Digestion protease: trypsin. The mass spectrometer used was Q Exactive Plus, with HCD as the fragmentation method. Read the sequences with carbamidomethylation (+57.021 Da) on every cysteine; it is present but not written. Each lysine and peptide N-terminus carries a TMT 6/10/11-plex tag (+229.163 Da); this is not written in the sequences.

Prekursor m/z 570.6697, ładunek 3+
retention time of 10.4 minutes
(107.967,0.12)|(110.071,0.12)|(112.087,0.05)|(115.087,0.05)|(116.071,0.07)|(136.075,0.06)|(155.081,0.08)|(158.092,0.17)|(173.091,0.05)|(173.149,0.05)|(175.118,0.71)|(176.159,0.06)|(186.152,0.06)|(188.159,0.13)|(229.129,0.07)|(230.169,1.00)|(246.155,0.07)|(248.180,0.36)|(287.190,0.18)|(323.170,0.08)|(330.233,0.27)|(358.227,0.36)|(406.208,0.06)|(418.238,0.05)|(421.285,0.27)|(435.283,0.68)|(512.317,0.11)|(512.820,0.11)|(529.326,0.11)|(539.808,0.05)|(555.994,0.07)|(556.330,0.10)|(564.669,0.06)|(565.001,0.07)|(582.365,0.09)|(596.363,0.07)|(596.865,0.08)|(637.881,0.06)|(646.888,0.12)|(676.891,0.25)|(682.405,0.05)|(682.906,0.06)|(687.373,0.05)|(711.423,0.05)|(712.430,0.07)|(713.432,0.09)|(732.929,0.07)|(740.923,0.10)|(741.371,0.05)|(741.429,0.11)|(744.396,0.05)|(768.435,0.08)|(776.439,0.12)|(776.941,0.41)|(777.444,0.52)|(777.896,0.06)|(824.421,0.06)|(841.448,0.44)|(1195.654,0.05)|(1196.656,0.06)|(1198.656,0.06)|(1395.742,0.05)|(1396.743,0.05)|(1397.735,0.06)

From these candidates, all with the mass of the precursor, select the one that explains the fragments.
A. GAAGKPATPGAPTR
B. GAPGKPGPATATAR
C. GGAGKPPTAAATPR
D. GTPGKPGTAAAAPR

Option B: GAPGKPGPATATAR.

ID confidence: very high
Ions assigned: y1 at 175.118, y2 at 246.155, y4 at 418.238, y7 at 687.373, y8 at 744.396, y9 at 841.448, y12++ at 676.891, b1 at 287.190, b2 at 358.227, b5++ at 435.283, b7++ at 512.317, b9++ at 596.363, b10++ at 646.888, b11++ at 682.405, b12++ at 732.929, y1-NH3 at 158.092, y2-NH3 at 229.129, y9-NH3 at 824.421, b10-H2O++ at 637.881, a2 at 330.233, prec-H2O+++ at 564.669, prec-NH3+++ at 565.001, internal PG at 155.081, internal AT at 173.091, internal PGPA at 323.170, imm. R-NH3 at 112.087, tag ion at 230.169, b7++ 13C at 512.820, b9++ 13C at 596.865, b11++ 13C at 682.906